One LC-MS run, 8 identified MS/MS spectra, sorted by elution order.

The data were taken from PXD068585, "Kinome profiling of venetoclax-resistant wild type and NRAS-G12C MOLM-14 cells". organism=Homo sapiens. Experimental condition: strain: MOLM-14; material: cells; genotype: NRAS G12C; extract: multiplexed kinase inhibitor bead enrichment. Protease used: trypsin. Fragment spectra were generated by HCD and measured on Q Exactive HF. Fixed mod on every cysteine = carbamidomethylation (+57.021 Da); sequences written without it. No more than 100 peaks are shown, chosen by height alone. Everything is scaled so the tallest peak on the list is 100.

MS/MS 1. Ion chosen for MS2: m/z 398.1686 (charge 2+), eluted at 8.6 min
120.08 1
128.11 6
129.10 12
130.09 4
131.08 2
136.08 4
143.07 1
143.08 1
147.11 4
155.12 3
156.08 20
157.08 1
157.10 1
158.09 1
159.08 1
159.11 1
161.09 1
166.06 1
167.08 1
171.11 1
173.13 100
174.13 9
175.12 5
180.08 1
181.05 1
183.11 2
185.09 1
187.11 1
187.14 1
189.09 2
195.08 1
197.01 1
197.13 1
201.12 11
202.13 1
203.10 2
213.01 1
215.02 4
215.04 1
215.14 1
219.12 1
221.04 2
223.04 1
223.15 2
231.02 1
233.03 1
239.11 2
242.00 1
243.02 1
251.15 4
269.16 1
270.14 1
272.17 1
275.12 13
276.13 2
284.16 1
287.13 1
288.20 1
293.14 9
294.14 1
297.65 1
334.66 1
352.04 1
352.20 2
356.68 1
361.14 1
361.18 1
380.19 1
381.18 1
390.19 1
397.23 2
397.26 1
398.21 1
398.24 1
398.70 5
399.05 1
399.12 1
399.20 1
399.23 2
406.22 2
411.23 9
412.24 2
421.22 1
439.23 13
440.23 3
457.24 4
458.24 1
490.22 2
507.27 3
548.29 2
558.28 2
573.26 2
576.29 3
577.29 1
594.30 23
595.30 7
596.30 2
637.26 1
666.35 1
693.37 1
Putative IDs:
1) GTM[+15.9949]EADR	0.90
Order taken from the database: G1-T2, A5-D6
Interpreted peaks: [(175.12, "y1"), (490.22, "y4"), (131.08, "a2"), (573.26, "y5-CH4SO"), (159.08, "b2"), (361.18, "y3"), (637.26, "y5"), (361.14, "y6-NH3(2+)"), (158.09, "y1-NH3")]

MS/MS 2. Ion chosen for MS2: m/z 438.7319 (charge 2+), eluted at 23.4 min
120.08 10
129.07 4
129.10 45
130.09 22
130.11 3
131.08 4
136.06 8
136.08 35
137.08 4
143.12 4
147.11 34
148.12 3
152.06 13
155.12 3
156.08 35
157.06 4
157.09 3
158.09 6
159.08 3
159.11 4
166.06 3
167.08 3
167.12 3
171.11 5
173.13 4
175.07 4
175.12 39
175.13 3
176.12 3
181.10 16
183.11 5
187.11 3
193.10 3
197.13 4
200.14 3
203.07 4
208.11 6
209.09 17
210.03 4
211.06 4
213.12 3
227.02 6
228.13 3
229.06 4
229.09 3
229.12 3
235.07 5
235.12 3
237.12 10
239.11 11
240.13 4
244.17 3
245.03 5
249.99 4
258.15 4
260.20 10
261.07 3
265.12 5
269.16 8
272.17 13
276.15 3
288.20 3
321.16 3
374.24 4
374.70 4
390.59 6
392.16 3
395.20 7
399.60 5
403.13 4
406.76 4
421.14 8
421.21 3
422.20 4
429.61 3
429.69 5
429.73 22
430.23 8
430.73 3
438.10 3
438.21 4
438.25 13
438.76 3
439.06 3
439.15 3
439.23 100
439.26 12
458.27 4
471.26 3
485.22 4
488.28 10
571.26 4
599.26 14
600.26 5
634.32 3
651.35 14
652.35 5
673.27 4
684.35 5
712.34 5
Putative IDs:
1) QPYNNLK	0.99
Order taken from the database: none
Interpreted peaks: [(129.10, "y1-H2O"), (136.08, "Imm-Y"), (147.11, "y1"), (130.09, "y1-NH3"), (429.73, "precursor-H2O(2+)"), (209.09, "b2-NH3"), (651.35, "y5"), (599.26, "b5-H2O"), (260.20, "y2"), (488.28, "y4"), (430.23, "precursor-H2O(2+)+i"), (208.11, "b2-H2O"), (652.35, "y5+i"), (712.34, "b6-H2O"), (600.26, "b5-H2O+i"), (374.24, "y3"), (137.08, "Imm-Y+i"), (485.22, "b4-H2O"), (374.70, "y6(2+)"), (471.26, "y4-NH3"), (130.11, "y1-H2O+i"), (634.32, "y5-NH3"), (392.16, "internal YNN"), (430.73, "precursor-H2O(2+)+2i"), (148.12, "y1+i")]

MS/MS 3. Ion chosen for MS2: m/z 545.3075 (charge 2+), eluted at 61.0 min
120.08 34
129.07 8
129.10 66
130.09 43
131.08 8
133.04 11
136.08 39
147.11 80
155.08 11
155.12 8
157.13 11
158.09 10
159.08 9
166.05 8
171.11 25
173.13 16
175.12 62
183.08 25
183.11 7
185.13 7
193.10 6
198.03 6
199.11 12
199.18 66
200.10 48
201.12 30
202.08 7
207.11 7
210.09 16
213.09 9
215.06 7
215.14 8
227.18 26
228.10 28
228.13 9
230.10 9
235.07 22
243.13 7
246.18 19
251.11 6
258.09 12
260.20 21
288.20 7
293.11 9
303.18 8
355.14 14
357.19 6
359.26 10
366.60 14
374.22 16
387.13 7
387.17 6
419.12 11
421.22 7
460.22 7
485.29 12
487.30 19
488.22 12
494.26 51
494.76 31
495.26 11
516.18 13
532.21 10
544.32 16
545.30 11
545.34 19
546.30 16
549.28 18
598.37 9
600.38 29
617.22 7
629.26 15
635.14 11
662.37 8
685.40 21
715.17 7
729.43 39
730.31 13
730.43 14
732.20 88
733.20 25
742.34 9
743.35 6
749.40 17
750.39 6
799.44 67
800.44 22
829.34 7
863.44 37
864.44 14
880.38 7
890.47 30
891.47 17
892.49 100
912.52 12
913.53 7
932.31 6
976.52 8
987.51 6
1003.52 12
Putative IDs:
1) ILNSIQVM[+15.9949]R	0.90
Order taken from the database: V7-M8
Interpreted peaks: [(799.44, "y7-CH4SO"), (199.18, "a2"), (175.12, "y1"), (863.44, "y7"), (227.18, "b2"), (800.44, "y7-CH4SO+i"), (685.40, "y6-CH4SO"), (549.28, "y4"), (749.40, "y6"), (864.44, "y7+i"), (912.52, "y8-CH4SO"), (485.29, "y4-CH4SO"), (158.09, "y1-NH3"), (598.37, "y5-CH4SO"), (976.52, "y8"), (662.37, "y5"), (421.22, "y3"), (913.53, "y8-CH4SO+i")]
Apparently also in the isolation window: TPCEEILVK/2 at m/z 544.79, with y1 147.11, b2 199.11, y2 246.18, y3 359.26, b5 617.22, b6 730.31, y6 730.43, y7 890.47

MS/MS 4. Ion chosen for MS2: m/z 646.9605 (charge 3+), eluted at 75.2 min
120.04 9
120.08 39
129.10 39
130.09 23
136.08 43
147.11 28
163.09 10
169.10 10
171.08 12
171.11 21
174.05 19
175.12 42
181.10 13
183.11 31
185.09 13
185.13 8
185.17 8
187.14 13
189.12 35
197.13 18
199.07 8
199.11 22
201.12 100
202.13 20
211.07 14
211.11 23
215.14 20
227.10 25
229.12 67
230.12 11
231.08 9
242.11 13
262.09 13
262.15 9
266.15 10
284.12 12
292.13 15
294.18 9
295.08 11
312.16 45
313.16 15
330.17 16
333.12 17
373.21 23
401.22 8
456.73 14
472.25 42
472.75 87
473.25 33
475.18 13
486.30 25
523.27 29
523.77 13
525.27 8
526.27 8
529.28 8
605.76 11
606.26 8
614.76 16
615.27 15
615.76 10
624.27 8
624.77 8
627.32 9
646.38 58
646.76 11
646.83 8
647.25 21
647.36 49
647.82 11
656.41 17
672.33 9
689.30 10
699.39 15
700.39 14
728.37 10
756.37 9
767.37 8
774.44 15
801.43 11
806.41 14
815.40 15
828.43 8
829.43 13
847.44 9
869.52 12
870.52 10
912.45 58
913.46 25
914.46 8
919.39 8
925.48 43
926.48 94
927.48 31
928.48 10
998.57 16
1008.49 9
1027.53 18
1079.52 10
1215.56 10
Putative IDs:
1) TCALMFSSEPSTSEVHR	0.90
Order taken from the database: T1-C2, L4-F6, S7-E9, S13-H16
Interpreted peaks: [(912.45, "y8"), (175.12, "y1"), (120.08, "Imm-F"), (913.46, "y8+i"), (333.12, "b3"), (815.40, "y7"), (456.73, "y8(2+)"), (262.09, "b2"), (728.37, "y6"), (1215.56, "y11"), (627.32, "y5"), (914.46, "y8+2i")]

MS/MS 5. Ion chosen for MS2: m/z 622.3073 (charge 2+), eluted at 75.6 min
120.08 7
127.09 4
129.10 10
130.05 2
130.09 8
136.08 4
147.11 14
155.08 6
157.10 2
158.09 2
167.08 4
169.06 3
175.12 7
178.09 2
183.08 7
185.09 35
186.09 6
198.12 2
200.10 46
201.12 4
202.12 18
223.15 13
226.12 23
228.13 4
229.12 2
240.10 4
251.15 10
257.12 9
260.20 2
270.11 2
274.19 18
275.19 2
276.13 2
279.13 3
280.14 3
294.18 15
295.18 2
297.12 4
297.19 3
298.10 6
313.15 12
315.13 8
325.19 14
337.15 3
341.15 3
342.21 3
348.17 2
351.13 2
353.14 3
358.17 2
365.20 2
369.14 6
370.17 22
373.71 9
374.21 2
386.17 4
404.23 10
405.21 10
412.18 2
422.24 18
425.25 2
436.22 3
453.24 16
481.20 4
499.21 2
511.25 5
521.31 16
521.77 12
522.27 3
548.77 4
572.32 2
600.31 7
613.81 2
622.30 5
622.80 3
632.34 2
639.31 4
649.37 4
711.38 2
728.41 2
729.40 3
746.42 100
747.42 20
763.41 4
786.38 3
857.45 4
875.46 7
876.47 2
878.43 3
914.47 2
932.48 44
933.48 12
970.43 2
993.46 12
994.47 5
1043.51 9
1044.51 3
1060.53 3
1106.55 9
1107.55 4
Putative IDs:
1) HLDDINFDVR	0.90
Order taken from the database: I5-D8
Interpreted peaks: [(274.19, "y2"), (223.15, "a2"), (993.46, "y8"), (251.15, "b2"), (1106.55, "y9"), (175.12, "y1"), (120.08, "Imm-F"), (994.47, "y8+i"), (763.41, "y6"), (481.20, "b4"), (1107.55, "y9+i"), (878.43, "y7"), (970.43, "b8"), (158.09, "y1-NH3"), (348.17, "b3-H2O"), (275.19, "y2+i")]

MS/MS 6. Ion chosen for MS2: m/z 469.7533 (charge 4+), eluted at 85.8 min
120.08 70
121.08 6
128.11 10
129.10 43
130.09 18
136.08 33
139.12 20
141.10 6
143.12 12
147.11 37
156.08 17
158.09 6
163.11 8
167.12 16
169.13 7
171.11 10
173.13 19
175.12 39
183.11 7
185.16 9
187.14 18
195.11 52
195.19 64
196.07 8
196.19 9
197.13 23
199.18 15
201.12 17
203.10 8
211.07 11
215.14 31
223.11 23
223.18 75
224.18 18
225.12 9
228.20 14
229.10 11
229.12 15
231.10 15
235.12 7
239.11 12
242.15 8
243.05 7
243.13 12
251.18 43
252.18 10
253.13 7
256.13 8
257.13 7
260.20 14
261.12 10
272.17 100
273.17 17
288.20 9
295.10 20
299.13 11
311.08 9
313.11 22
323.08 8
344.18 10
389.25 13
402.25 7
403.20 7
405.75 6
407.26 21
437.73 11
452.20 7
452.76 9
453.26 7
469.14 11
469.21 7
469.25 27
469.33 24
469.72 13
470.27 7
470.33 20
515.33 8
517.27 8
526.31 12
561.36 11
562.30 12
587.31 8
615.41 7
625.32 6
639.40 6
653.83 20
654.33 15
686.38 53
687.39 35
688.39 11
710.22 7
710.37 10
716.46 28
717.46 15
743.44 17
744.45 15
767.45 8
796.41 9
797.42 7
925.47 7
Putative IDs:
1) LTELLGESEHQLHLTR	0.90
Order taken from the database: L1-T2, E7-E9, L14-T15
Interpreted peaks: [(175.12, "y1"), (215.14, "b2"), (197.13, "b2-H2O"), (653.83, "y11(2+)"), (187.14, "a2"), (654.33, "y11(2+)+i"), (389.25, "y3"), (526.31, "y4"), (344.18, "b3"), (710.37, "y12(2+)"), (452.76, "y7(2+)"), (767.45, "y6"), (453.26, "y7(2+)+i"), (625.32, "y10(2+)"), (158.09, "y1-NH3"), (639.40, "y5")]

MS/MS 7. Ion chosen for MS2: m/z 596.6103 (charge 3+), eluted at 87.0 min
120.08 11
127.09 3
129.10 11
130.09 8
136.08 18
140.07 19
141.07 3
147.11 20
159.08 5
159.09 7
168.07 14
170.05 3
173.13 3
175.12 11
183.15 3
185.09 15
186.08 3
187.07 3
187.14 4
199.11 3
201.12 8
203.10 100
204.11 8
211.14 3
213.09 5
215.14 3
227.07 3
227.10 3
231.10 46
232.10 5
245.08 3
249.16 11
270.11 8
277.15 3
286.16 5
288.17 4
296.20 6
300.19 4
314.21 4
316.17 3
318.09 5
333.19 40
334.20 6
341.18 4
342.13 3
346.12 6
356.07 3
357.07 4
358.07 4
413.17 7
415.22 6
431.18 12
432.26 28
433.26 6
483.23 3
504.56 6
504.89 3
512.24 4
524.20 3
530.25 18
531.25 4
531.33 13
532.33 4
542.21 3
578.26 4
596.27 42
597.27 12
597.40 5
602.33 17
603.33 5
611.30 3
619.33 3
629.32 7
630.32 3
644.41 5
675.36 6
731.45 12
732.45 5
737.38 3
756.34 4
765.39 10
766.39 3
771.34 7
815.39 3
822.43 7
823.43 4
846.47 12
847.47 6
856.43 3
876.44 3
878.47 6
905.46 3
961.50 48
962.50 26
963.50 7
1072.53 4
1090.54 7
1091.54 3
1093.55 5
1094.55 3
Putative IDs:
1) YLPEDFM[+15.9949]ESLKEDR	0.90
Order taken from the database: Y1-L2, P3-M7, E8-D13
Interpreted peaks: [(136.08, "Imm-Y"), (175.12, "y1"), (249.16, "a2"), (120.08, "Imm-F"), (504.56, "y12(3+)"), (756.34, "y12(2+)"), (277.15, "b2"), (504.89, "y12(3+)+i"), (876.44, "y7")]
Apparently also in the isolation window: TEDDSLVVWK/2 at m/z 596.30, with y1 147.11, b2 231.10, y2 333.19, b3 346.12, y3 432.26, y4 531.33, y5 644.41, y6 731.45, y7 846.47, y8 961.50, y9 1090.54

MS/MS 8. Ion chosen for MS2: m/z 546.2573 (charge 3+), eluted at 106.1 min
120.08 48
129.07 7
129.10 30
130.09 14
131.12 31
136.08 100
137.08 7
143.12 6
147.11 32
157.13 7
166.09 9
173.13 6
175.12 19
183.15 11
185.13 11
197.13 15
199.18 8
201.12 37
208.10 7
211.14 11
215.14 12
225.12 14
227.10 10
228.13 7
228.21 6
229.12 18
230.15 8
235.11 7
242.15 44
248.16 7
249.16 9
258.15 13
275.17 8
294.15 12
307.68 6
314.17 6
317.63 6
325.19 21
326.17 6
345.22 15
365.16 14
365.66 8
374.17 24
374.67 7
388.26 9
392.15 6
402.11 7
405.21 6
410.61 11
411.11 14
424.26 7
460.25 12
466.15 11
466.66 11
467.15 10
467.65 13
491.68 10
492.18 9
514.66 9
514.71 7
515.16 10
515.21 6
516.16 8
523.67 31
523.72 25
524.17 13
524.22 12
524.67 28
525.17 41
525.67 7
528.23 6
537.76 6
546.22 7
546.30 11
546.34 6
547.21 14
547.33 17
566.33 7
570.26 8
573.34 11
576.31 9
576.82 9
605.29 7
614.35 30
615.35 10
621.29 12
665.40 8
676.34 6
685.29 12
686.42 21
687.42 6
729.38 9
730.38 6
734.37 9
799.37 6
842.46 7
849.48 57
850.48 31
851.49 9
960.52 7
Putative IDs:
1) LAEYQAYIDFEM[+15.9949]K	0.99
Order taken from the database: L1-A2, Y4-Q5, Y7-I8, F10-E11
Interpreted peaks: [(136.08, "Imm-Y"), (120.08, "Imm-F"), (147.11, "y1"), (129.10, "y1-H2O"), (130.09, "y1-NH3"), (685.29, "y5"), (294.15, "y2"), (621.29, "y5-CH4SO"), (185.13, "b2"), (734.37, "y6-CH4SO"), (230.15, "y2-CH4SO"), (570.26, "y4"), (137.08, "Imm-Y+i"), (157.13, "a2"), (605.29, "b5"), (392.15, "internal DFE"), (676.34, "b6"), (314.17, "b3")]